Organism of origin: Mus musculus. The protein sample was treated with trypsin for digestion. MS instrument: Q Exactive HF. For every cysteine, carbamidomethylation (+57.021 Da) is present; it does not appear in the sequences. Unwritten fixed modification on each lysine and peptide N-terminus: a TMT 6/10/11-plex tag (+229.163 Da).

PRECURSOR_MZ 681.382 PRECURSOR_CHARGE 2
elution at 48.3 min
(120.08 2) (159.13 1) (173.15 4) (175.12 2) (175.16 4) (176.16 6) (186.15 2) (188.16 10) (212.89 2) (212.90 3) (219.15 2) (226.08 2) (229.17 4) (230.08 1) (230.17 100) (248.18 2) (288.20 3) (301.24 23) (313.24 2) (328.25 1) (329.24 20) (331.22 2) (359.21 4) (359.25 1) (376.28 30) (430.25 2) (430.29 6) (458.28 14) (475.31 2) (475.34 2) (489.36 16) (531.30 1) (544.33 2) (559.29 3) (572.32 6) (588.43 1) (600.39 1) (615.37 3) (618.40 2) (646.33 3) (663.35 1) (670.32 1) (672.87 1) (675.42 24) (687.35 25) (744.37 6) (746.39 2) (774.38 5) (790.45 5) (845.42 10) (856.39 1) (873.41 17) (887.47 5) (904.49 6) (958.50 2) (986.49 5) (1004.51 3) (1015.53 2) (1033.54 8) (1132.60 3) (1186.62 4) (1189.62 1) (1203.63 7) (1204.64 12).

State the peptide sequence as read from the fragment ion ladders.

The uncharged mass of the precursor at m/z 681.382 (2+) is 1360.749 Da.

Starting from water plus a proton (19.018), the y series reads from the C-terminus:
y1 376.28: +357.26 = K(+229.16)
y2 489.36: +113.08 = L/I
y3 618.40: +129.04 = E
y4 675.42: +57.02 = G
y5 790.45: +115.03 = D
y6 904.49: +114.04 = N
y7 1033.54: +129.05 = E
From the last y ion to the whole peptide (MH+): 328.22 = V with the terminal +229.16

b ladder as read from the N-terminus, with a proton (1.007) as the base:
b1 329.24: +328.23 = V with the terminal +229.16
b2 458.28: +129.04 = E
b3 572.32: +114.04 = N
b4 687.35: +115.03 = D
b5 744.37: +57.02 = G
b6 873.41: +129.04 = E
b7 986.49: +113.08 = L/I
The last b ion falls 357.26 short of MH+ minus water, which corresponds to K(+229.16)

Record: peptide VENDGELK, matched; mass 1360.760 Da, calculated. The ladders do not distinguish L from I.

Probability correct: 0.90
What each peak is: 376.28 (y1); 489.36 (y2); 618.40 (y3); 675.42 (y4); 790.45 (y5); 904.49 (y6); 1033.54 (y7); 329.24 (b1); 458.28 (b2); 572.32 (b3); 687.35 (b4); 744.37 (b5); 873.41 (b6); 986.49 (b7); 359.25 (y1-NH3); 600.39 (y3-H2O); 887.47 (y6-NH3); 1015.53 (y7-H2O); 670.32 (b4-NH3); 856.39 (b6-NH3); 301.24 (a1); 430.29 (a2); 544.33 (a3); 845.42 (a6); 958.50 (a7); 672.87 (precursor-NH3 2+); 230.08 (int(ND)); 230.17 (cleaved tag)